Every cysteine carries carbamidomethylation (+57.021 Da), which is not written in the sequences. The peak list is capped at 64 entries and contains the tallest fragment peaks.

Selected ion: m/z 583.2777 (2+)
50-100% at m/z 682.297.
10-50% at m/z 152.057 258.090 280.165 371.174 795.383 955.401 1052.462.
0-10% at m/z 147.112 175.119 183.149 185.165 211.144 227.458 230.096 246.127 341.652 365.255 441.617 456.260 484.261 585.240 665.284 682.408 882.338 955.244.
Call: LPCIPYSCR
Chance of being right: 0.99
Mods: only the fixed ones; Formula: C50H80N14O14S2; Error: -1.0 ppm; Share of listed intensity explained: 77%; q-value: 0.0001; Protein match: TIL domain-containing protein (CELE_K07A1.6, P90911); Protein positions: 68-76; Protein's organism: Caenorhabditis elegans
Matched peaks: 175.119 y1 | 183.149 a2 | 211.144 b2 | 230.096 internal PC-CO | 258.090 internal PC | 341.652 y5(2+) | 371.174 b3 | 456.260 a4 | 484.261 b4 | 585.240 y4 | 682.297 y5 | 795.383 y6 | 1052.462 y8

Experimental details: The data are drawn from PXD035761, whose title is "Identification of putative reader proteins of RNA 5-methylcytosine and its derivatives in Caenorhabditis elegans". The origin of the sample is Caenorhabditis elegans. Sample conditions: material: whole worm lysate, RNA bait pulldown; time: gravid adult; medium: NGM plates with E. coli HB101. Protease used: trypsin. Analysis was carried out on Q Exactive. The peak lists were processed by MaxQuant, which moves fragments of known charge to their 1+ m/z.